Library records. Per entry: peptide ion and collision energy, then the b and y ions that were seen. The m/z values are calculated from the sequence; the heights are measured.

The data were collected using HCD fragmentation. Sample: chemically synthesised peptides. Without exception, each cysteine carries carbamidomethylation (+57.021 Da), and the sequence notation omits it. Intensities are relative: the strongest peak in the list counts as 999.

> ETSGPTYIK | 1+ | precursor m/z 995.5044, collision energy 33
147.113 247 y1
231.098 59 b2
260.197 306 y2
375.151 165 b4
423.260 905 y3
524.308 94 y4
573.251 247 b6
621.361 976 y5
678.382 999 y6
736.315 576 b7
765.414 846 y7
849.399 188 b8
866.462 388 y8

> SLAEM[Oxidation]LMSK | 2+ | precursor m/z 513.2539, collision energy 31
147.113 50 y1
201.123 430 b2
234.145 120 y2
272.160 60 b3
365.185 110 y3
413.196 50 y7^2+
469.738 20 y8^2+
478.269 90 y4
548.238 10 b5
625.305 150 y5
754.347 230 y6
825.384 999 y7
938.469 10 y8

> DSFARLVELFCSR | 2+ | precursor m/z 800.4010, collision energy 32
175.119 80 y1
262.151 30 y2
350.135 30 b3
421.172 20 b4
422.182 30 y3
569.250 50 y4
577.273 50 b5
590.319 20 y9^2+
625.837 20 y10^2+
682.334 130 y5
690.357 20 b6
699.372 30 y11^2+
742.888 999 y12^2+
789.425 40 b7
811.377 120 y6
910.445 100 y7
918.468 110 b8
1023.529 120 y8
1031.552 60 b9
1178.620 50 b10
1179.630 20 y9
1338.651 10 b11

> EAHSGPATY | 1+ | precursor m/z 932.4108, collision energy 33
338.146 999 b3
425.178 559 b4
451.219 160 y4
482.199 450 b5
650.289 410 b7
732.331 519 y7
751.337 170 b8

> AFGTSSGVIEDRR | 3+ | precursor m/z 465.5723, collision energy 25
219.113 70 b2
331.220 30 y2
466.251 20 y8^2+
509.767 60 y9^2+
560.291 70 y10^2+
588.802 999 y11^2+
662.336 60 y12^2+

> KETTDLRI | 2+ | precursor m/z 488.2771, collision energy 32
258.145 111 b2
288.203 222 y2
359.193 44 b3
401.287 999 y3
422.730 89 b7^2+
516.314 89 y4
575.267 289 b5
617.362 155 y5
718.409 843 y6
847.452 710 y7

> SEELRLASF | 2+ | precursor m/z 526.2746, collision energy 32
166.086 480 y1
217.082 470 b2
253.118 410 y2
308.158 30 b5^2+
346.124 100 b3
364.701 20 b6^2+
400.219 20 b7^2+
593.341 180 y5
615.310 170 b5
706.425 370 y6
728.394 110 b6
799.431 430 b7
835.467 999 y7
886.463 260 b8
964.510 40 y8

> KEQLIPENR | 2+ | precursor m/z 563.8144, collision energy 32
175.119 60 y1
258.145 80 b2
289.162 230 y2
386.203 60 b3
418.204 20 y3
499.287 90 b4
515.257 999 y4
612.372 150 b5
628.341 330 y5
741.425 280 y6
838.467 20 b7
869.484 370 y7
998.527 340 y8

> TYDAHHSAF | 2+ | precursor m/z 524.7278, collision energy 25
166.086 150 y1
237.123 999 y2
265.118 250 b2
324.155 20 y3
335.159 10 y6^2+
363.154 20 b6^2+
380.145 120 b3
392.672 90 y7^2+
406.670 130 b7^2+
442.188 500 b8^2+
451.182 60 b4
461.214 100 y4
474.204 180 y8^2+
588.241 30 b5
598.273 100 y5
669.310 150 y6
725.300 80 b6
784.337 889 y7
812.332 90 b7
883.369 80 b8
947.401 60 y8